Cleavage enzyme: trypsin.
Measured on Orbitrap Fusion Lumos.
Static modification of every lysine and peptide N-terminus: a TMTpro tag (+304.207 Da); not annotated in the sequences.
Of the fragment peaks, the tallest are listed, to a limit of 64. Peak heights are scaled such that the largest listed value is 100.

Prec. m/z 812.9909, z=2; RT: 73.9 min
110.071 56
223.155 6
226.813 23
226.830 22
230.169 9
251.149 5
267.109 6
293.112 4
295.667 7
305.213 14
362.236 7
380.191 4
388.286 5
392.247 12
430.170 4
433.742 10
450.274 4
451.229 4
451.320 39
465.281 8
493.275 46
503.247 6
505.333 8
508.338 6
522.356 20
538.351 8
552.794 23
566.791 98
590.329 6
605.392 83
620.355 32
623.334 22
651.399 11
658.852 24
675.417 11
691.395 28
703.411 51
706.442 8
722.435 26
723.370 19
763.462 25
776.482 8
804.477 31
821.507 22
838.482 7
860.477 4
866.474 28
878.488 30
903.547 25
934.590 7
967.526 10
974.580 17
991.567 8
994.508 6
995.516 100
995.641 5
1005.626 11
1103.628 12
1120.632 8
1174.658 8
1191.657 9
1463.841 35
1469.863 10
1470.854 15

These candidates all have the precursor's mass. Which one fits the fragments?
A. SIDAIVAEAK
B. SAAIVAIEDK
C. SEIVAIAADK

SIDAIVAEAK, candidate A. Count of matched b and y ions: 16 for A, 3 for B and 5 for C.

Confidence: very strong, 99%
What each peak is: 451.320 -> y1+ | 522.356 -> y2+ | 651.399 -> y3+ | 722.435 -> y4+ | 821.507 -> y5+ | 934.590 -> y6+ | 1005.626 -> y7+ | 392.247 -> b1+ | 505.333 -> b2+ | 620.355 -> b3+ | 691.395 -> b4+ | 804.477 -> b5+ | 903.547 -> b6+ | 974.580 -> b7+ | 1103.628 -> b8+ | 1174.658 -> b9+ | 776.482 -> a5+ | 305.213 -> intact tag